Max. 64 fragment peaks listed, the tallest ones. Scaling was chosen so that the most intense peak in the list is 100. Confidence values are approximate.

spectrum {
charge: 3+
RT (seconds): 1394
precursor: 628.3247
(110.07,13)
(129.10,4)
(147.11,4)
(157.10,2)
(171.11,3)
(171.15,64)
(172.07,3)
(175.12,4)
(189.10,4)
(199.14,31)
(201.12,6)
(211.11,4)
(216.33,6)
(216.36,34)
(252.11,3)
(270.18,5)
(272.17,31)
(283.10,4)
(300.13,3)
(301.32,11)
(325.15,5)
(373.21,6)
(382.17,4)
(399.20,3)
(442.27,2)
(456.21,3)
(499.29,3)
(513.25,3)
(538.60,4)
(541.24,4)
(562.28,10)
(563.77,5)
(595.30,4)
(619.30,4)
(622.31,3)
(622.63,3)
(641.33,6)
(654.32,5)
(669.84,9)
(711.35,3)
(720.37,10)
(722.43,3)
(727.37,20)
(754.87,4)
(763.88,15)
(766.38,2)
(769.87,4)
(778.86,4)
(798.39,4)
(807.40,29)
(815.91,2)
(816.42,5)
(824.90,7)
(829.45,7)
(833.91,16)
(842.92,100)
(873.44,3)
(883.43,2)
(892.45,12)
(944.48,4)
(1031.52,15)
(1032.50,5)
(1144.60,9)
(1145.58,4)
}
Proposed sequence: VVASSTGHLSDSSRGPPTK 0.99
Chemical formula: C78H131N25O29
Error: -1.2 ppm
Bond coverage: 14 of 18
Source protein: Serine/threonine-protein kinase WNK2 (Wnk2, Q3UH66)
Species: Mus musculus
Measured neutral mass: 1881.952 Da
Order not shown by the fragments: S12-R14, P16-T18
Annotated peaks:
110.07 imm. H
129.10 y(1)-H2O
147.11 y(1)
171.11 VA internal
171.15 a(2)
199.14 b(2)
201.12 LS internal
270.18 b(3)
442.27 y(4)
499.29 y(5)
538.60 y(16)³⁺
562.28 b(12)-H2O²⁺
595.30 y(18)³⁺
641.33 y(12)²⁺
669.84 y(13)²⁺
711.35 y(14)-H2O²⁺
720.37 y(14)²⁺
754.87 y(15)-H2O²⁺
763.88 y(15)²⁺
798.39 y(16)-H2O²⁺
807.40 y(16)²⁺
829.45 y(8)
833.91 y(17)-H2O²⁺
842.92 y(17)²⁺
892.45 y(18)²⁺
944.48 y(9)
1031.52 y(10)
1144.60 y(11)

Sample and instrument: The sample analysed here came from Mus musculus. Recorded for this sample: strain: C57BL/10J; extract: SDS lysate, MED FASP LysC and trypsin digest. The proteins were cleaved with trypsin. For these measurements the instrument was Q Exactive HF and fragmentation was done by HCD.